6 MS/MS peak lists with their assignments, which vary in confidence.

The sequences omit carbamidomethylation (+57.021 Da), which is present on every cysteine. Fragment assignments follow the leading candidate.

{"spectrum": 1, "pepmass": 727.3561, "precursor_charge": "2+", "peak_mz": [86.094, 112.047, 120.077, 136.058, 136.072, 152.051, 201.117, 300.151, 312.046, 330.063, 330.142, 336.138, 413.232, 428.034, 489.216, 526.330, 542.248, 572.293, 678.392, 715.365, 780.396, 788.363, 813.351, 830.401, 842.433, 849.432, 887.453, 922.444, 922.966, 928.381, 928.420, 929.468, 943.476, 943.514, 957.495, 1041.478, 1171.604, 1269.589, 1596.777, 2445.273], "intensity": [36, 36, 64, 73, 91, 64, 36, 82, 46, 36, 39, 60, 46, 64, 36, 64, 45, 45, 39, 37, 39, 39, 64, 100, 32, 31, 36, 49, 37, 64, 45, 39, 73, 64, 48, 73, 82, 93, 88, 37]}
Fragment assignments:
| m/z | ion |
|---|---|
| 86.094 | immonium L/I |
| 300.151 | b3 |
| 413.232 | b4 |
| 526.330 | b5 |
| 715.365 | y7-H3PO4 |
| 813.351 | y7 |
| 830.401 | y8-H3PO4 |
| 928.381 | y8 |
| 943.476 | y9-H3PO4 |
| 1041.478 | y9 |
| 1171.604 | y11-H3PO4 |
| 1269.589 | y11 |
Possible sequences:
1. AIDLIDEAAS(ph)SIR (50%)
2. AIDLIDEAASS(ph)IR (40%)
The peaks do not settle the modification site.
Observed mass: 1452.698 Da

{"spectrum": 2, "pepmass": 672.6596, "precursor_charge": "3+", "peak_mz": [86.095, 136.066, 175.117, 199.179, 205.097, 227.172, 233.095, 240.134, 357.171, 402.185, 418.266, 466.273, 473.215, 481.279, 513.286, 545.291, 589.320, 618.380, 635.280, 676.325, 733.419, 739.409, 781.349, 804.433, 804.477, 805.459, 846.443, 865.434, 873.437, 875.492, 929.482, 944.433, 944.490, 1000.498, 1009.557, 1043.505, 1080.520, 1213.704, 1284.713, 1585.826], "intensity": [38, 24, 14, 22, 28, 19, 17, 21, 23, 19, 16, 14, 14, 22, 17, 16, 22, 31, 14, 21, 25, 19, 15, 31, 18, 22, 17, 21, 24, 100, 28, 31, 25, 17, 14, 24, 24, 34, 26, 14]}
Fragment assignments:
| m/z | ion |
|---|---|
| 86.095 | immonium L/I |
| 205.097 | a2 |
| 233.095 | b2 |
| 418.266 | y4 |
| 618.380 | y6 |
| 733.419 | y7 |
| 804.433 | y8 |
| 875.492 | y9 |
| 944.433 | b10-H3PO4 |
| 1043.505 | b11-H3PO4 |
| 1284.713 | y14-H3PO4 |
Possible sequences:
1. TMACGIAGLS(ph)VAADSLSAIK (85%)
Calculated monoisotopic mass: 2014.9469 Da
Observed mass: 2014.957 Da
Order not shown by the fragments: T1-M2, A3-V11, S15-L16, S17-K20

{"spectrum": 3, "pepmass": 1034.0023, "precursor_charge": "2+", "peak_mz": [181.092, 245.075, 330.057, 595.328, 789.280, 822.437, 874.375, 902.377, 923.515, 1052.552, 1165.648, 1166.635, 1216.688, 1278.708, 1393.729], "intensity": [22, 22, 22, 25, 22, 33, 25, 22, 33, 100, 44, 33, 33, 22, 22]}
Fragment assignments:
| m/z | ion |
|---|---|
| 245.075 | b2 |
| 595.328 | y5 |
| 789.280 | b6 |
| 822.437 | y7 |
| 1052.552 | y9 |
| 1278.708 | y11 |
| 1393.729 | y12 |
Possible sequences:
1. DEEWNDIIETNLSSVFR (90%)
Calculated monoisotopic mass: 2065.9593 Da
Observed mass: 2065.990 Da
Order not shown by the fragments: D1-E2, E3-N5, E9-T10, N11-L12, S13-R17

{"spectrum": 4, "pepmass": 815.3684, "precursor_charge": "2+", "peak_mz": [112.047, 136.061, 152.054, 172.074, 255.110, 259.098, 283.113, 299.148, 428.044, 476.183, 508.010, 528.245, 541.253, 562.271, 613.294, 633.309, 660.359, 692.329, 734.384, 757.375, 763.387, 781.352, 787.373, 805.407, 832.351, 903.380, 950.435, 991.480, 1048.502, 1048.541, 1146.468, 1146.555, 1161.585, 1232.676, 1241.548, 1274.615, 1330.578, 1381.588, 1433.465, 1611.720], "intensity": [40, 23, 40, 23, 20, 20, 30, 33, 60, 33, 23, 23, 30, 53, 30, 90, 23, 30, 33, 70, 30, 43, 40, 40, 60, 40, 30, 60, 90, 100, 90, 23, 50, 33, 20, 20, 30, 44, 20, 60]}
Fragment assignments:
| m/z | ion |
|---|---|
| 562.271 | y6-H3PO4 |
| 633.309 | y7-H3PO4 |
| 781.352 | b8-NH3 |
| 805.407 | y9-H3PO4 |
| 832.351 | y8 |
| 903.380 | y9 |
| 991.480 | y10-H3PO4 |
| 1048.502 | y11-H3PO4 |
| 1146.468 | y11 |
| 1161.585 | y12-H3PO4 |
| 1241.548 | y12-H2O |
| 1330.578 | y13 |
Possible sequences:
1. QGNALGWATAGGS(ph)GFR (99%)
Calculated monoisotopic mass: 1628.7097 Da
Observed mass: 1628.722 Da
Order not shown by the fragments: Q1-N3, A4-L5, G6-W7, T9-R16

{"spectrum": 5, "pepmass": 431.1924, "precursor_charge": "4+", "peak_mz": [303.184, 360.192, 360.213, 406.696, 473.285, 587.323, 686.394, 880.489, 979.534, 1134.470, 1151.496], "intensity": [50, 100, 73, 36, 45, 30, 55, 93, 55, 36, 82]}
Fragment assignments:
| m/z | ion |
|---|---|
| 303.184 | y3 |
| 360.192 | y4 |
| 406.696 | p-H3PO4^4 |
| 473.285 | y5 |
| 587.323 | y6 |
| 686.394 | y7 |
| 880.489 | y9 |
| 979.534 | y10 |
| 1151.496 | b11-H3PO4 |
Possible sequences:
1. QM(ox)GNS(ph)EVGHVNLGAGR (90%)
Calculated monoisotopic mass: 1720.7352 Da
Observed mass: 1720.740 Da
Order not shown by the fragments: Q1-E6, G8-H9, A14-R16

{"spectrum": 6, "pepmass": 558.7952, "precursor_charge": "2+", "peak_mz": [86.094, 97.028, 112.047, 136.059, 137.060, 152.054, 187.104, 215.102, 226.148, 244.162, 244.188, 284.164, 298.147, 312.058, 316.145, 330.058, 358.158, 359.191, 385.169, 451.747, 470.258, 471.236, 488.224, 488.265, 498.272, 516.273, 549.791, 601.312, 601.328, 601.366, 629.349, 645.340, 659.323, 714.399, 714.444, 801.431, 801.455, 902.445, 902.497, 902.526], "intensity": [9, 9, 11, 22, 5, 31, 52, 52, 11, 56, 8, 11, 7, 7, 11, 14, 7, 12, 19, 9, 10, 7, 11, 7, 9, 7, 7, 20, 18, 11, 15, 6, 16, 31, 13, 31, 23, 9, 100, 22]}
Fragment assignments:
| m/z | ion |
|---|---|
| 86.094 | immonium L/I |
| 187.104 | a2 |
| 215.102 | b2 |
| 244.162 | y2 |
| 316.145 | b3 |
| 358.158 | int LED |
| 359.191 | y3 |
| 385.169 | b4-H2O |
| 451.747 | y8^2 |
| 488.224 | y4 |
| 516.273 | b5 |
| 549.791 | p-H2O^2 |
| 601.312 | y5 |
| 629.349 | b6 |
| 714.399 | y6 |
| 801.431 | y7 |
| 902.497 | y8 |
Possible sequences:
1. DVTSLLEDPK (99%)
Calculated monoisotopic mass: 1115.5710 Da
Observed mass: 1115.576 Da
Order not shown by the fragments: D1-V2, P9-K10

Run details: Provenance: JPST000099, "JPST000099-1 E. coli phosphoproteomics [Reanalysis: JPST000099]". Sample from Escherichia coli. Digestion was done with trypsin. Spectrometer: TripleTOF 5600.